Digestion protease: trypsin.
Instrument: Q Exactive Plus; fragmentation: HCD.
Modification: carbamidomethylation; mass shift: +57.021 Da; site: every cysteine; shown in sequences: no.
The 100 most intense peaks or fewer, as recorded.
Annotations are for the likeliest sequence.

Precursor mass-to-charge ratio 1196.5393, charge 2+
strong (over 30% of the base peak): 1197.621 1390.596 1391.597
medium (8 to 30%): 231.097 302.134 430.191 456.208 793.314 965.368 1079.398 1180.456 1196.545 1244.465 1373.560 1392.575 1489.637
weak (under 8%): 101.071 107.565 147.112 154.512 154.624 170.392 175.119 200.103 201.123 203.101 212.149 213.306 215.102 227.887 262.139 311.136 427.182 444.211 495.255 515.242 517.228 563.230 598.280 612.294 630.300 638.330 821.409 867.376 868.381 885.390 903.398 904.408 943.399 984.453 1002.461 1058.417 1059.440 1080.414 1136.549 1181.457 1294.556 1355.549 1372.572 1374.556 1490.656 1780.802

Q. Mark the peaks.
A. 101.071: immonium Q | 147.112: y(1) | 200.103: internal-AQ | 201.123: internal-SL | 203.101: a(2) | 231.097: b(2) | 262.139: y(2) | 302.134: b(3) | 430.191: b(4) | 444.211: internal-QSLD | 517.228: b(5) | 563.230: y(5) | 598.280: internal-PLTNGD | 612.294: b(6)-H2O | 630.300: b(6) | 793.314: y(7) | 885.390: b(9)-H2O | 903.398: b(9) | 904.408: b(9) M+1 | 965.368: y(9) | 984.453: b(10)-H2O | 1002.461: b(10) | 1079.398: y(10) | 1180.456: y(11) | 1181.457: y(11) M+1 | 1372.572: y(13)-H2O | 1373.560: y(13)-NH3 | 1374.556: y(13)-NH3 M+1 | 1390.596: y(13) | 1391.597: y(13) M+1

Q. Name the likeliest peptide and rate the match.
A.
1) TEAQSLDSAVPLTNGDTEDDADK (confidence 0.99)

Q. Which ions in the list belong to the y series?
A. y1, y2, y5, y7, y9, y10, y11 and y13.